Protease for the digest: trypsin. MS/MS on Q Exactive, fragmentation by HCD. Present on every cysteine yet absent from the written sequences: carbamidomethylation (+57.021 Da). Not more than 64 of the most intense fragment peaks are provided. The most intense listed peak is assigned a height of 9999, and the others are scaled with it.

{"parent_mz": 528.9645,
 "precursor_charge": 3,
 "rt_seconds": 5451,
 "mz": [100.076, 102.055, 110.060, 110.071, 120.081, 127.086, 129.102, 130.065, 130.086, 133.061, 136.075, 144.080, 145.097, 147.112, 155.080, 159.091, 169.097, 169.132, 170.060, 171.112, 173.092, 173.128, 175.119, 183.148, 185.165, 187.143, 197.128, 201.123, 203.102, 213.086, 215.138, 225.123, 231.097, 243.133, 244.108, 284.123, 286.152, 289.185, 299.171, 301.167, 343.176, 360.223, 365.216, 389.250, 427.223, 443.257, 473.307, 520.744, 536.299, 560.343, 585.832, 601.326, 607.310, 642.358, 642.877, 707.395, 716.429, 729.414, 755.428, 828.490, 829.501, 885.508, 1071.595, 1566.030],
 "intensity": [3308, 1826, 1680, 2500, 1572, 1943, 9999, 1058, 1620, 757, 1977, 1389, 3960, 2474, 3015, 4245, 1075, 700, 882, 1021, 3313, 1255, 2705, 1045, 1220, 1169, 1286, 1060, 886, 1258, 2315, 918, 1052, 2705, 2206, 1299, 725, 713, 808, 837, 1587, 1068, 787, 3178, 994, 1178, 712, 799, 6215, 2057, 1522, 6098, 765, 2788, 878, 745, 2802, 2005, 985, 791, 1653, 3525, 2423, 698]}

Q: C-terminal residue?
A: Arginine (R)

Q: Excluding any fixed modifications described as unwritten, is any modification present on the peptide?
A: No, nothing to report.

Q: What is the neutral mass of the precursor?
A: With 1.00728 as the proton mass, (m/z − 1.00728) × 3 = 1583.872 Da.

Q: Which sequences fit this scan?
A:
1. ATELVWGVKPDLTR	0.99

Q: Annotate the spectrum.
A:
102.055  immonium E
145.097  a2
155.080  b2-H2O
159.091  immonium W
173.092  b2
175.119  y1
284.123  b3-H2O
301.167  y5 2+
343.176  internal VWG
365.216  y6 2+
389.250  y3
443.257  y8 2+
536.299  y9 2+
585.832  y10 2+
601.326  y5
729.414  y6
828.490  y7
885.508  y8
1071.595  y9